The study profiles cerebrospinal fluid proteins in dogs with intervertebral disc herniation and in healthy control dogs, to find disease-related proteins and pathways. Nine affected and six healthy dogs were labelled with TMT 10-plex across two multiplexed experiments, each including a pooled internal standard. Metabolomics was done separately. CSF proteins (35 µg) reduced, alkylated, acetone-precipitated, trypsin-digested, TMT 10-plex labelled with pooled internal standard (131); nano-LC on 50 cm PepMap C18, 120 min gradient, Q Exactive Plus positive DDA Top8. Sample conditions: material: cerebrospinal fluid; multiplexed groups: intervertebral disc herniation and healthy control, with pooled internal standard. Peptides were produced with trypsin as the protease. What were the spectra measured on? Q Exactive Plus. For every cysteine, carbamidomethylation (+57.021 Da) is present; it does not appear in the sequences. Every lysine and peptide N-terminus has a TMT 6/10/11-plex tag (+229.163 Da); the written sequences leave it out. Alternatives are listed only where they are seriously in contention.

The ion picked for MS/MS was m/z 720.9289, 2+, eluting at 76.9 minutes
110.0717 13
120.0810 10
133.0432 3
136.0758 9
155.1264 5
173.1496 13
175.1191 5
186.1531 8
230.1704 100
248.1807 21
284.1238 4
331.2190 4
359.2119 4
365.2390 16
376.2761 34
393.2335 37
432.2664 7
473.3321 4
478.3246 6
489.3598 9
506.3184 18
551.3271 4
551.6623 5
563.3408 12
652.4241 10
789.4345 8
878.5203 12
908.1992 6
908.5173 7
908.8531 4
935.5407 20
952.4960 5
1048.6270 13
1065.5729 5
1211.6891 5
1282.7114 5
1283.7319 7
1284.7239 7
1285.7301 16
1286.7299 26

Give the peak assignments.
m/z 376.28: y1
m/z 489.36: y2
m/z 652.42: y3
m/z 878.52: y5
m/z 935.54: y6
m/z 1048.63: y7
m/z 393.23: b1
m/z 506.32: b2
m/z 563.34: b3
m/z 789.43: b5
m/z 952.50: b6
m/z 1065.57: b7
m/z 365.24: a1
m/z 478.32: a2
m/z 284.12: int(GPE)
m/z 136.08: imm(Y)
m/z 230.17: intact tag

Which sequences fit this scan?
YLGPEYLK - 99%

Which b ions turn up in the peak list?
b1, b2, b3, b5, b6 and b7.

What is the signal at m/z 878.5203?
m/z 878.5203 is identified as y5, representing the last 5 residues (PEYLK), charge 1+.

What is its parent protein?
Transferrin-like domain-containing protein (LOC477072, A0A8I3SCJ9), residues 670 to 677; the same sequence is also encoded elsewhere (other genes: 2).